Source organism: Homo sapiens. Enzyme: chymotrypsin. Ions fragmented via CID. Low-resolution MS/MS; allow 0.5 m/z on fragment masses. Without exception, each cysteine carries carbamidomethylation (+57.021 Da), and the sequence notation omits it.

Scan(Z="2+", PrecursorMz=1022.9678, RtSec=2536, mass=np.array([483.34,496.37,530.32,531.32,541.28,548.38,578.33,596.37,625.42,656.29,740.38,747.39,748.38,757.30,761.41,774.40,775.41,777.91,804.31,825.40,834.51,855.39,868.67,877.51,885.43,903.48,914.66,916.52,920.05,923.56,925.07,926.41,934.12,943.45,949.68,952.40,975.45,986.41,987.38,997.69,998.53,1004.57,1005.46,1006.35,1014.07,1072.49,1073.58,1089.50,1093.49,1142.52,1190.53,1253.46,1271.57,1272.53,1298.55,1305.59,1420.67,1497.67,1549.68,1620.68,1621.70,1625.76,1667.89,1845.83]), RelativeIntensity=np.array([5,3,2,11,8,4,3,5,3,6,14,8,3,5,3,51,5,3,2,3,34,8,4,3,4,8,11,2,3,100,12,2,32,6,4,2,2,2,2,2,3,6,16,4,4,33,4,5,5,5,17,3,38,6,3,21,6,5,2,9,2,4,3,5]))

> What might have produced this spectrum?
AQPKAEDDTWEPEQKLC [near certain, 99%]

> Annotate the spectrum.
b5 = 496.37; y4-H2O = 530.32; y4-NH3 = 531.32; y4 = 548.38; b6 = 625.42; b7 = 740.38; y6-NH3 = 757.30; y6 = 774.40; b8 = 855.39; y7-H2O = 885.43; y7 = 903.48; y15-H2O^2 = 914.66; y15^2 = 923.56; b16-H2O^2 = 925.07; b16^2 = 934.12; y16^2 = 987.38; precursor-H2O^2 = 1014.07; y8-NH3 = 1072.49; y8-NH3 13C = 1073.58; y8 = 1089.50; b10 = 1142.52; y9 = 1190.53; b11-H2O = 1253.46; b11 = 1271.57; b11 13C = 1272.53; y10 = 1305.59; y11 = 1420.67; b13 = 1497.67; y12 = 1549.68; y13 = 1620.68; y13 13C = 1621.70; b14 = 1625.76; y15 = 1845.83